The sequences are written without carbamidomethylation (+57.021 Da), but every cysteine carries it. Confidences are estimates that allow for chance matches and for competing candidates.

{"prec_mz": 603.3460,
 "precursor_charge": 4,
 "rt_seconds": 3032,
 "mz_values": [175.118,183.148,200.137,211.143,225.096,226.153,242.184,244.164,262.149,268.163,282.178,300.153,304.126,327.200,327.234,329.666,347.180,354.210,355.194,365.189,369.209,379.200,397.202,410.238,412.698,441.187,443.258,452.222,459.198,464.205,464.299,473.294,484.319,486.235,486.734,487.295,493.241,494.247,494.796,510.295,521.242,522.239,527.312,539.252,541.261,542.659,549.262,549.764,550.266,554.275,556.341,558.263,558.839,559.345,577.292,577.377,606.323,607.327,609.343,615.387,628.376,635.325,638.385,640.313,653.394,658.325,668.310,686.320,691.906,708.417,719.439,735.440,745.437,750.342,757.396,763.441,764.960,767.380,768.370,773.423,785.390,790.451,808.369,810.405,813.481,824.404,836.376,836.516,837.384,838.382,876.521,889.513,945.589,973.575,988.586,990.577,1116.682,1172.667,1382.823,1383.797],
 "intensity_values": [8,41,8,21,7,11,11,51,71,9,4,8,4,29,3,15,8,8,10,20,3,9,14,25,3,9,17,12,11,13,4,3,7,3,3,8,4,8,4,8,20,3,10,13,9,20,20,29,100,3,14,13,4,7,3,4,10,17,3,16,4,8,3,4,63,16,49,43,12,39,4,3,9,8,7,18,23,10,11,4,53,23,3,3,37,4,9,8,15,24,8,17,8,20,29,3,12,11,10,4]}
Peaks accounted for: 244.164 [y2], 443.258 [y4], 556.341 [y5], 653.394 [y6], 327.200 [y6^2+], 790.451 [y7], 889.513 [y8], 988.586 [y9], 494.796 [y9^2+], 1116.682 [y10], 558.839 [y10^2+], 615.387 [y11^2+], 708.417 [y13^2+], 764.960 [y14^2+], 813.481 [y15^2+], 542.659 [y15^3+], 365.189 [b3], 452.222 [b4], 539.252 [b5], 686.320 [b6], 785.390 [b7], 226.153 [y2-H2O], 354.210 [y3-H2O], 355.194 [y3-NH3], 773.423 [y7-NH3], 347.180 [b3-H2O], 521.242 [b5-H2O], 668.310 [b6-H2O], 767.380 [b7-H2O], 200.137 [a2], 658.325 [a6], 757.396 [a7], 183.148 [internal PL-CO], 211.143 [internal PL], 225.096 [internal HS], 242.184 [internal LK], 268.163 [internal PLG], 282.178 [internal PLA], 300.153 [internal LGE], 327.234 [internal KVV], 397.202 [internal PLGE], 410.238 [internal PLAQ], 459.198 [internal HSSF], 638.385 [internal PLGELK]
Putative peptide: NLHSSFVPLGELKVVHPLAQPK 99%
Modified residues: none
Monoisotopic mass: 2409.3532 Da
Error: +0.7 ppm
From protein: Pro-epidermal growth factor (EGF, P01133)

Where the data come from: Sample origin: Homo sapiens. Urine proteins processed on an MStern blot membrane plate, digested, analysed by LC-MS/MS on a Q Exactive with a 75 min gradient in DDA mode, 4 ul injection. Experimental condition: material: urine; method: MStern blot, Q Exactive, 75 min gradient, DDA. Which fragmentation method? HCD.